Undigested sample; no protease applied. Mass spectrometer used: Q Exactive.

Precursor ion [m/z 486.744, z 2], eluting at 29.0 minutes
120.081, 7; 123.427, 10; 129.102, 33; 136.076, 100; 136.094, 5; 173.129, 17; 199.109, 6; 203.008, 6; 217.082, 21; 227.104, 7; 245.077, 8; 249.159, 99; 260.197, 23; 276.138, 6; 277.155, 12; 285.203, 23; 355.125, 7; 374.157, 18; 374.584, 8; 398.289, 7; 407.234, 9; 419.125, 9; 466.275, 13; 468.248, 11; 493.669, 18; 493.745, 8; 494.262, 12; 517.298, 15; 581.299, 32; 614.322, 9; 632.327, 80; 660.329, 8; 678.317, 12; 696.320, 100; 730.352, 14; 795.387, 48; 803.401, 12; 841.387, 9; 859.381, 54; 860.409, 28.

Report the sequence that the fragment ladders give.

Precursor at m/z 486.744 and 2+, hence neutral mass 971.473 Da.

y series (read from the C-terminus; start 19.018, water plus a proton):
y2 260.197: +241.179 = tentatively K + L/I, order unknown
y3 407.234: +147.037 = M(+15.99)
y4 494.262: +87.028 = S
y5 581.299: +87.037 = S
y6 696.320: +115.021 = D
y7 859.381: +163.061 = Y
Going from the last y ion to the whole peptide (MH+): 113.10 = L/I

b ladder (N-terminus first), start = proton (1.007):
b2 277.155: +276.148 = tentatively L/I + Y, order unknown
b 841.387: +564.232 = an open gap
Remainder from the last b ion to MH+ minus water: 113.08 = L/I

The complement of y 260.197 lies 128.10 from b 841.387: K

The match is the peptide IYDSSM[Oxidation]KL. Its calculated mass is 971.463 Da. These steps cannot tell L from I.

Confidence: almost certain
Fragment ions: y2 (260.197), y3 (407.234), y4 (494.262), y5 (581.299), y6 (696.320), y7 (859.381), b2 (277.155), b7 (841.387), y5-CH4SO (517.298), y6-CH4SO (632.327), y6-H2O (678.317), y7-CH4SO (795.387), a2 (249.159), int(M[Oxidation]K) (276.138), immonium Y (136.076)